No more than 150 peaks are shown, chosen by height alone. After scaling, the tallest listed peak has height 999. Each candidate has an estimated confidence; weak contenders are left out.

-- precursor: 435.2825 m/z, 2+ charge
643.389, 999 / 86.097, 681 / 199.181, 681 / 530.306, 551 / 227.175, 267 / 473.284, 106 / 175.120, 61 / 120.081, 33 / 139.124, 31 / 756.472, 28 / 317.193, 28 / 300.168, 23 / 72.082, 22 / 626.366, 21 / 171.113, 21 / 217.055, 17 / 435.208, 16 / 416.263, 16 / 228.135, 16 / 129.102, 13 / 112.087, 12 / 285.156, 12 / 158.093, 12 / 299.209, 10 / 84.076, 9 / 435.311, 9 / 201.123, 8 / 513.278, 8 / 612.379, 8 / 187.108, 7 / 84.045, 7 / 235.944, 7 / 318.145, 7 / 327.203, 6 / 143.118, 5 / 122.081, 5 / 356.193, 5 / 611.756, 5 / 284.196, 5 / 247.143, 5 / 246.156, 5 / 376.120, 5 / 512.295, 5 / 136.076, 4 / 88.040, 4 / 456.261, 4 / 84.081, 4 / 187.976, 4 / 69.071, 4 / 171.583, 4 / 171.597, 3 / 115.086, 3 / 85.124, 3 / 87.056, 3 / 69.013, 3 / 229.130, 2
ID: LIIGGVAAR (0.99)
Modified residues: none
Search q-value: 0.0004
From protein: ATP-dependent RNA helicase DDX1 (DDX1, Q92499)
Protein positions: 322-330
Taxon: Homo sapiens
Neutral mass: 868.550 Da
Stretches of unproven order: none
Matched peaks: 175.120 y1, 246.156 y2, 317.193 y3, 416.263 y4, 473.284 y5, 530.306 y6, 643.389 y7, 756.472 y8, 227.175 b2, 158.093 y1-NH3, 229.130 y2-NH3, 300.168 y3-NH3, 456.261 y5-NH3, 513.278 y6-NH3, 626.366 y7-NH3, 199.181 a2, 143.118 internal-IG-CO, 171.113 internal-IG, 228.135 internal-IGG, 284.196 internal-IIG, 285.156 internal-GGVA, 327.203 internal-IGGV, 72.082 V immonium, 86.097 L/I immonium, 112.087 R-NH3 immonium

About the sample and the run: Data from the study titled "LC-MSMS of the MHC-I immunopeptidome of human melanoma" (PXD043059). The sample originates from Homo sapiens. Tissue or cell lysis in CHAPS buffer, MHC I immunoprecipitation with W6/32 antibody beads, acid elution, C18 stage-tip peptide isolation; nanoLC-MS/MS on Orbitrap (Q Exactive HF / HF-X), positive mode, data-dependent acquisition. Enzyme field: none; sample not digested.